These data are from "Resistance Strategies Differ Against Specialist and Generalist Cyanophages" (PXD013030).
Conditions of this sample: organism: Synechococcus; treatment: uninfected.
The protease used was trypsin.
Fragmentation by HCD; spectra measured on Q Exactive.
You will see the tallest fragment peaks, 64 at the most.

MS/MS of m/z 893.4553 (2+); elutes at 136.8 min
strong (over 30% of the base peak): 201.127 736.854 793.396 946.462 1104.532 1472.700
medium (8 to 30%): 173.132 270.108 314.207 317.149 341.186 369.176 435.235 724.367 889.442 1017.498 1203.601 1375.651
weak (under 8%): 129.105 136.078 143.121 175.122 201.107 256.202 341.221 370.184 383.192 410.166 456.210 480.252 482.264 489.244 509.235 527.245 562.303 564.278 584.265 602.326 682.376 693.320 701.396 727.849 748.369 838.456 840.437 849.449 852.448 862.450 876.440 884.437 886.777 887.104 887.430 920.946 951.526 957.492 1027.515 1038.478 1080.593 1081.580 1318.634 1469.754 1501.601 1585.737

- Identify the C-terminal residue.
  Arginine (R).

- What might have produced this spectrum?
  1) TVLPGDVSAGPVEEPYR (prob. 0.99)

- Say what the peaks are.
  270.108: int PGD
314.207: b3
369.176: int PGDV
383.192: int LPGD
435.235: y3
456.210: int PGDVS
527.245: int PGDVSA
564.278: y4
682.376: b7
693.320: y5
727.849: y14-18^2
736.854: y14^2
793.396: y15^2
889.442: y7
946.462: y8
1017.498: y9
1104.532: y10
1203.601: y11
1318.634: y12
1375.651: y13
1472.700: y14

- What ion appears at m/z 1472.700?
  m/z 1472.700 corresponds to y14, i.e. the last 14 residues (PGDVSAGPVEEPYR), charge 1+.

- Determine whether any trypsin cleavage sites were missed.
  Missed sites: 0.

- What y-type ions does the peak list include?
  y3, y4, y5, y7, y8, y9, y10, y11, y12, y13, y14 and y15.

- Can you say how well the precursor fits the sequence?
  Since the calculated m/z is 893.4545, the error works out to +0.9 ppm.